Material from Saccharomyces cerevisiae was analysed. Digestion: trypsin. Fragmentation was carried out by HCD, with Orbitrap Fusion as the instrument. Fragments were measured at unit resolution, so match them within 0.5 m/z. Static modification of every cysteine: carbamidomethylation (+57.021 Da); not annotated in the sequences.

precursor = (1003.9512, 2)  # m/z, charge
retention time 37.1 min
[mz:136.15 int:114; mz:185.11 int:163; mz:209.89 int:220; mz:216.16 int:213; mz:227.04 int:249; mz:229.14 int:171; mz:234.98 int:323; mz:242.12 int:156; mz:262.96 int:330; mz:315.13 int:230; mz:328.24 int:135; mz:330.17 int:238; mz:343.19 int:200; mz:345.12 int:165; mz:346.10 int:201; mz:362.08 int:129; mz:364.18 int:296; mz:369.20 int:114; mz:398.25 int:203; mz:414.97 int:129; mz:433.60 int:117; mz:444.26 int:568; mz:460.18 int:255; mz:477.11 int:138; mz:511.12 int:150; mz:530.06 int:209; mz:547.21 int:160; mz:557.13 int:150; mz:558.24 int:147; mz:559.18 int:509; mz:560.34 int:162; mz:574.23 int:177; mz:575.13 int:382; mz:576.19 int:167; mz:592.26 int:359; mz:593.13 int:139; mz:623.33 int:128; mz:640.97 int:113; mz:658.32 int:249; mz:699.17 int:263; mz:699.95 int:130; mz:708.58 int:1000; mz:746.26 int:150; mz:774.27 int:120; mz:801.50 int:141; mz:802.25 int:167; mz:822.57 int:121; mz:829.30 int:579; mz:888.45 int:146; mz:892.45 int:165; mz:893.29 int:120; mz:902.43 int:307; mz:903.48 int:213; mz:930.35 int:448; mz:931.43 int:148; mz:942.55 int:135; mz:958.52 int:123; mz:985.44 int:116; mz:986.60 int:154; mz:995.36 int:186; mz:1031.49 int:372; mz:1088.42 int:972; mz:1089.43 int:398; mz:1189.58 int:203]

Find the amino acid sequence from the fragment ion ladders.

For precursor m/z 1003.9512 and charge 2+: neutral mass 2005.888 Da.

We read the y series from the C-terminus, starting from water plus a proton (19.018):
y ion 185.11: +166.09 = a gap, left open
y ion 242.12: +57.01 = G
y ion 343.19: +101.07 = T
y ion 444.26: +101.07 = T
y ion 559.18: +114.92 = D
y ion 658.32: +99.14 = V
y ion 829.30: +170.98 = a gap that may be G + N (this step gives no order)
y ion 930.35: +101.05 = T
y ion 1031.49: +101.14 = T
y ion 1088.42: +56.93 = G
y ion 1189.58: +101.16 = T
Intact peptide (MH+) less the final y ion: 817.32 = a gap, left open

The b series goes from the N-terminus, and its starting value is a proton (1.007):
b2 262.96: +261.95 = a gap that may be D + F, or D + M(+15.99), or M + M, or V + Y (this step gives no order)
b3 364.18: +101.22 = T
b5 592.26: +228.08 = a gap that may be D + L/I, or E + V, or M + P, or N + N (this step gives no order)

Given the precursor mass, the b ion at 592.26 and the y ion at 1189.58 break bonds that are 226.06 apart: a gap that may be E + P, or L/I + L/I (this step gives no order)

Together the steps give <gap 261.95>T<gap 228.08><gap 226.06>TGTT<gap 170.98>VDTTG<gap 166.09>, with each open stretch written as its mass.

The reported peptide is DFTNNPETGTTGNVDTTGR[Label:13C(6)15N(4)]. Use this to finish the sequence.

DF weighs 262.095, for the gap of 261.95.
NN weighs 228.086, for the gap of 228.08.
PE weighs 226.095, for the gap of 226.06.
GN weighs 171.064, for the gap of 170.98.
R[Label:13C(6)15N(4)] weighs 166.109, for the gap of 166.09.
Its calculated mass is 2005.885 Da, and the precursor gives 2005.888.

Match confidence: firm
Fragment annotation: y(1) at 185.11; a(2) at 234.98; y(2) at 242.12; b(2) at 262.96; y(3) at 343.19; b(3)-H2O at 346.10; b(3) at 364.18; y(4) at 444.26; b(4)-H2O at 460.18; y(5) at 559.18; y(5)+i at 560.34; b(5)-H2O at 574.23; b(5)-NH3 at 575.13; b(5)-NH3+i at 576.19; b(5) at 592.26; b(5)+i at 593.13; y(6) at 658.32; y(14)^2 at 708.58; y(16)^2 at 822.57; y(8) at 829.30; b(8)-NH3 at 902.43; b(8)-NH3+i at 903.48; y(9) at 930.35; y(9)+i at 931.43; y(10) at 1031.49; y(11) at 1088.42; y(11)+i at 1089.43; y(12) at 1189.58